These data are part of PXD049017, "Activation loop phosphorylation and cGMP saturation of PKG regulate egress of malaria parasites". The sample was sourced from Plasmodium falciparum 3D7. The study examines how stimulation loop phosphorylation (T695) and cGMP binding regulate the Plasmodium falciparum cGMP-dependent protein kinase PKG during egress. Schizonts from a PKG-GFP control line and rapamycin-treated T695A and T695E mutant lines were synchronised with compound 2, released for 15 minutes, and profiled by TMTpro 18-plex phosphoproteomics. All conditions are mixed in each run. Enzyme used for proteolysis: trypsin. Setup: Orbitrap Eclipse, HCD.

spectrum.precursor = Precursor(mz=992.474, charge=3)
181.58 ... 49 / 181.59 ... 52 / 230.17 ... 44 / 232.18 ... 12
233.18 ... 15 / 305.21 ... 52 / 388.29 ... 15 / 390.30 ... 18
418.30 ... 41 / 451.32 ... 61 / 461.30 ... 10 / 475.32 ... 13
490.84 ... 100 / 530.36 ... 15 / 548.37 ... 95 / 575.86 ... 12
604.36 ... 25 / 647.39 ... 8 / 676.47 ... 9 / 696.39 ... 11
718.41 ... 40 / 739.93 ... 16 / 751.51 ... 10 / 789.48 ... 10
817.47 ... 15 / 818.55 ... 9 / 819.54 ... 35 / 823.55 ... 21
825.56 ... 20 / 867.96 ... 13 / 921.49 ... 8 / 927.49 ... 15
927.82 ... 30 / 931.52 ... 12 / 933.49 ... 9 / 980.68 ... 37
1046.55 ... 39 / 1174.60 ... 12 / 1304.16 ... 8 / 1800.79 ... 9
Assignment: (+304.21)-LGENVNDGAS(+79.97)ENS(+79.97)EDPK(+304.21)K(+304.21) [high, 90%]
Molecular formula: C100[13C]21H200N26[15N]6O49P2 | Monoisotopic mass: 2974.4144 Da | Backbone bonds with an ion: 10 of 17 | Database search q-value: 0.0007 | Measured neutral mass: 2974.400 Da
Explained peaks:
181.58 ... 49 ? / 181.59 ... 52 ? / 230.17 ... 44 ? / 232.18 ... 12 ?
233.18 ... 15 ? / 305.21 ... 52 cleaved tag / 388.29 ... 15 ? / 390.30 ... 18 a1
418.30 ... 41 b1 / 451.32 ... 61 y1 / 461.30 ... 10 ? / 475.32 ... 13 b2
490.84 ... 100 y3++ / 530.36 ... 15 int PK(+304.21) / 548.37 ... 95 ? / 575.86 ... 12 ?
604.36 ... 25 b3 / 647.39 ... 8 y6-H3PO4++ / 676.47 ... 9 ? / 696.39 ... 11 ?
718.41 ... 40 b4 / 739.93 ... 16 ? / 751.51 ... 10 ? / 789.48 ... 10 a5
817.47 ... 15 b5 / 818.55 ... 9 ? / 819.54 ... 35 ? / 823.55 ... 21 ?
825.56 ... 20 ? / 867.96 ... 13 ? / 921.49 ... 8 ? / 927.49 ... 15 ?
927.82 ... 30 ? / 931.52 ... 12 b6 / 933.49 ... 9 ? / 980.68 ... 37 y3
1046.55 ... 39 b7 / 1174.60 ... 12 b9 / 1304.16 ... 8 ? / 1800.79 ... 9 ?